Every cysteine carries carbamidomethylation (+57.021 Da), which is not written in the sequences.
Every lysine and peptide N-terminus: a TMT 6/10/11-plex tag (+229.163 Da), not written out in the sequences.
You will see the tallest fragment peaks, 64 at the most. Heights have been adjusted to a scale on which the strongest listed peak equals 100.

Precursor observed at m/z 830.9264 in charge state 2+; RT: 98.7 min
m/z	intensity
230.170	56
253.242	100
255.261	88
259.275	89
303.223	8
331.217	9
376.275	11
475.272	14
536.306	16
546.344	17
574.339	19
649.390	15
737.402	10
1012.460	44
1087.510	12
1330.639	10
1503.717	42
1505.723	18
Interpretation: TSGVYCDICK
Probability correct: 99%
Mods: only the fixed ones
Formula: C65[13C]8H119N15[15N]2O22S2
Precursor error: +1.0 ppm
Matched intensity: 42%
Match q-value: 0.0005
Protein match: Saposin (MGAL_10B011361, A0A8B6D0W8)
Protein's organism: Mytilus galloprovincialis
Residues the ladder does not order: S2-G3, C6-D7
Annotation:
230.170	56	cleaved tag
253.242	100	?
255.261	88	?
259.275	89	?
303.223	8	a1
331.217	9	b1
376.275	11	y1
475.272	14	b3
536.306	16	y2
546.344	17	a4
574.339	19	b4
649.390	15	y3
737.402	10	b5
1012.460	44	b7
1087.510	12	y6
1330.639	10	y9
1503.717	42	?
1505.723	18	?

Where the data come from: The sample was taken from Mytilus galloprovincialis. The sample: run type: fraction series; material: gills; mixed conditions: control, solvent control (acetone) and TDCPP 10 µg/L at 7 and 28 days; extract: high pH reversed-phase peptide fraction; fraction: fraction 4. The protease used was trypsin. For these measurements the instrument was LTQ Orbitrap Elite.